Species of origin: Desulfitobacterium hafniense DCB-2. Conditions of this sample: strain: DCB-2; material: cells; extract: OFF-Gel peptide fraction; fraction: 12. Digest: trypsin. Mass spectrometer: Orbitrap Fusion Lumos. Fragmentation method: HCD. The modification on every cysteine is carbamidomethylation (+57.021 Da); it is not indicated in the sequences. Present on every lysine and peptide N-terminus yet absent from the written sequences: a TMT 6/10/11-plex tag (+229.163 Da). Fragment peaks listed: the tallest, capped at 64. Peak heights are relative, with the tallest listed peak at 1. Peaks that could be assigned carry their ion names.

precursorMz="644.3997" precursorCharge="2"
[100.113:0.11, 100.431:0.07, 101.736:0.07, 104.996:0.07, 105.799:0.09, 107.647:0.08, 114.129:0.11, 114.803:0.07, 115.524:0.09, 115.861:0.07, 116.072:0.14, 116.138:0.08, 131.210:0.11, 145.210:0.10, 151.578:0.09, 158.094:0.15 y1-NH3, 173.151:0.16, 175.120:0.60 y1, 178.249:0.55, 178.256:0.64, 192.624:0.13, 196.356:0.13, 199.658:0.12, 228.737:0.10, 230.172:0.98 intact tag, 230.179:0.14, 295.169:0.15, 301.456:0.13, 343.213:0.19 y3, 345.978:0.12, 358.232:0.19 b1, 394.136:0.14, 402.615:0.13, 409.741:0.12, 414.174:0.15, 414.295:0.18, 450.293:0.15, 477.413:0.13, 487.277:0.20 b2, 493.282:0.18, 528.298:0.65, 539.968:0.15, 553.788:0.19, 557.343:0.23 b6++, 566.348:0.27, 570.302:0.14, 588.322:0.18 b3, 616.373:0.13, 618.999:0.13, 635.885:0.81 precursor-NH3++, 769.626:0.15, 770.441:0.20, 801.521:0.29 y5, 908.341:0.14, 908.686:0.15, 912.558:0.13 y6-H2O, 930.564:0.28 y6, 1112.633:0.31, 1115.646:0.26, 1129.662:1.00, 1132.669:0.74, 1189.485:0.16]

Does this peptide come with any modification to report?
No modification to report.

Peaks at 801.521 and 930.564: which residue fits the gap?
With a residue mass of 129.043, glutamate (E) matches the gap of 129.043.

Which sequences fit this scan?
#1 QETKPAR (0.95)

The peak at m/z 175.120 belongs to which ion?
The peak at m/z 175.120 is assigned to y1, which represents the last residue (R), charge 1+.